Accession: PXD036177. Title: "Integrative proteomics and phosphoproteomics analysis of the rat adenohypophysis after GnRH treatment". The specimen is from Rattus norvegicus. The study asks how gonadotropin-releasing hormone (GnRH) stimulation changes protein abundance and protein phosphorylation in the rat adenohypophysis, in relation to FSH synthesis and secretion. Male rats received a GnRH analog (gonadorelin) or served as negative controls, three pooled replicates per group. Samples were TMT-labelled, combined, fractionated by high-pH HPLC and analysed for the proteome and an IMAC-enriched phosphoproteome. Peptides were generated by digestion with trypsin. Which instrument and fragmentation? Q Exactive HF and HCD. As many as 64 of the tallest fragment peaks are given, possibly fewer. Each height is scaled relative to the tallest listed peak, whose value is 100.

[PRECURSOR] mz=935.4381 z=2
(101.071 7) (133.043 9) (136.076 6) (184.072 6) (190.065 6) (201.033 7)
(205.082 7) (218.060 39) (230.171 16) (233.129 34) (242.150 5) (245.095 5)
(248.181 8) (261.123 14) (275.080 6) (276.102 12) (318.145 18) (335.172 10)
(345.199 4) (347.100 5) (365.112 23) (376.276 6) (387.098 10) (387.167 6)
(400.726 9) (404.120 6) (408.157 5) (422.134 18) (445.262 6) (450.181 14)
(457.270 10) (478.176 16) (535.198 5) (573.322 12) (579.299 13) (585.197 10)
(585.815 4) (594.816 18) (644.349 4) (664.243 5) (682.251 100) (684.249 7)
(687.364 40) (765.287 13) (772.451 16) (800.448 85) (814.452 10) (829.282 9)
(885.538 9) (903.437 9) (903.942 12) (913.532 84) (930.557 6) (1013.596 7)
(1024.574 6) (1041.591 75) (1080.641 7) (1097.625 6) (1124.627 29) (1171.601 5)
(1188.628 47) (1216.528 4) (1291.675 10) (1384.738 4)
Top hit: [TMT6plex]-NTQNLIQM[Oxidation]PYGC[Carbamidomethyl]GE
Confidence: more likely than not, 80%
Close rivals: [TMT6plex]-NTQNLLQM[Oxidation]PYGC[Carbamidomethyl]GE (less likely, 20%)
Leucine and isoleucine cannot be told apart here.
Precursor neutral mass: 1868.862 Da
Peak labels under the best match: y2 +GE 205.08, y3 +C[Carbamidomethyl] 365.11, y4 +G 422.13, y5 +Y 585.20, y6 +P 682.25, y7 +M[Oxidation] 829.28, b2 +[TMT6plex]-NT 445.26, b3 +Q 573.32, b4 +N 687.36, b5 +L 800.45, b6 +I 913.53, b7 +Q 1041.59, b8 +M[Oxidation] 1188.63, y3-H2O 347.10, y4-H2O 404.12, y6-H2O 664.24, y7-CH4SO 765.29, b7-NH3 1024.57, b8-CH4SO 1124.63, b8-NH3 1171.60, b10-CH4SO 1384.74, a5 772.45, a6 885.54, a7 1013.60, parent-CH4SO++ 903.44, internal GC[Carbamidomethyl]-CO 190.07, internal GC[Carbamidomethyl] 218.06, internal PY-CO 233.13, internal IQ 242.15, internal M[Oxidation]P 245.10, internal PY 261.12, internal GC[Carbamidomethyl]G 275.08, internal QM[Oxidation] 276.10, internal PYG 318.15, internal M[Oxidation]PY 408.16, internal PYGC[Carbamidomethyl] 478.18, internal PYGC[Carbamidomethyl]G 535.20, immonium Q 101.07, immonium C(cam) 133.04, immonium Y 136.08, cleaved tag 230.17, parent-CH4SO++ isotope 903.94